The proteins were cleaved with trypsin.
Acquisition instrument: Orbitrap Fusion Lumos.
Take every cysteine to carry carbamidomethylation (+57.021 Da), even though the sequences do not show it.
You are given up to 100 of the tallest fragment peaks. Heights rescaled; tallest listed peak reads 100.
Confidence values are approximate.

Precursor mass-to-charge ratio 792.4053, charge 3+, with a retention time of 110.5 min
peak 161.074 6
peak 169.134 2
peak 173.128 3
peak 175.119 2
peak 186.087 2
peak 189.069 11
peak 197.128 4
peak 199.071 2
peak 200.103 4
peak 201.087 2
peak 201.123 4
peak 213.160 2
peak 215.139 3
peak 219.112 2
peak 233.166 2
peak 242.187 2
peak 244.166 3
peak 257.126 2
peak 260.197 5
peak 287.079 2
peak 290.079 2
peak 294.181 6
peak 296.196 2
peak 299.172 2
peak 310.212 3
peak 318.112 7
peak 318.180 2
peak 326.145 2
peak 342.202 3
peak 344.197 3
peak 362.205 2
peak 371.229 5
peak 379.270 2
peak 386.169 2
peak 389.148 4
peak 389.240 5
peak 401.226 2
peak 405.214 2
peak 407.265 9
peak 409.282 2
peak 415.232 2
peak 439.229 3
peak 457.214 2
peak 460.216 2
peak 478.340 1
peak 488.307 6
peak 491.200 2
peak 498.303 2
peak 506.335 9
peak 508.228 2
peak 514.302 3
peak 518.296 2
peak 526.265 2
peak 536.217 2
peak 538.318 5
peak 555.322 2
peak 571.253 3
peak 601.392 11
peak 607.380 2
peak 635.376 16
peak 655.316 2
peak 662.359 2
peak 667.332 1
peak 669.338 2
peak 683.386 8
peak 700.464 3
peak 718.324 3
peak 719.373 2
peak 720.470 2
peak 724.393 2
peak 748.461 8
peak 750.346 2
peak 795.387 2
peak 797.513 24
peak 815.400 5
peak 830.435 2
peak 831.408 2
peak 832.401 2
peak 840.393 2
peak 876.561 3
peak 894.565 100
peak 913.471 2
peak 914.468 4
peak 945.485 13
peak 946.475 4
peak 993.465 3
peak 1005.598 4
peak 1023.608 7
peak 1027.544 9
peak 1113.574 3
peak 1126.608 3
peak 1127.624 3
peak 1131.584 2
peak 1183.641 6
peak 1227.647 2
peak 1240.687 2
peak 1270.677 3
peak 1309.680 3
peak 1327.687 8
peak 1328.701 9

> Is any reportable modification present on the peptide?
Modifications to report: none.

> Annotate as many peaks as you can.
a2 161.07, internal-PV-CO 169.13, internal-TV-CO 173.13, internal-QG 186.09, b2 189.07, internal-PV 197.13, internal-AQ 200.10, internal-EA 201.09, internal-TV 201.12, internal-VL 213.16, internal-LT 215.14, internal-AF 219.11, y2-H2O 242.19, internal-AQG 257.13, y2 260.20, internal-CE 290.08, internal-PPV 294.18, internal-VAQ 299.17, internal-PVL 310.21, b3 318.11, internal-LVE 342.20, internal-FLT-H2O 344.20, internal-FLT 362.21, y3-H2O 371.23, b4 389.15, y3 389.24, internal-PPVL 407.27, internal-PVLV 409.28, y4 488.31, internal-PPVLV 506.34, b5 536.22, y5 601.39, internal-PPVLVE 635.38, y6 700.46, y13-H2O 2+ 719.37, b7 750.35, y7 797.51, b8-H2O 831.41, y8-H2O 876.56, y8 894.57, y9-H2O 1005.60, y9 1023.61, y10 1183.64, y11 1270.68, y12-H2O 1309.68, y12 1327.69, y12 isotope 1328.70

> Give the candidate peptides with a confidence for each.
1) GMEAFLTVAQGSCEPPVLVELK | firm

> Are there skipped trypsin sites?
The peptide contains none.

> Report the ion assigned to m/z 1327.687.
Ion: y12. m/z: 1327.687. Corresponds to the last 12 residues (GSCEPPVLVELK), charge 1+.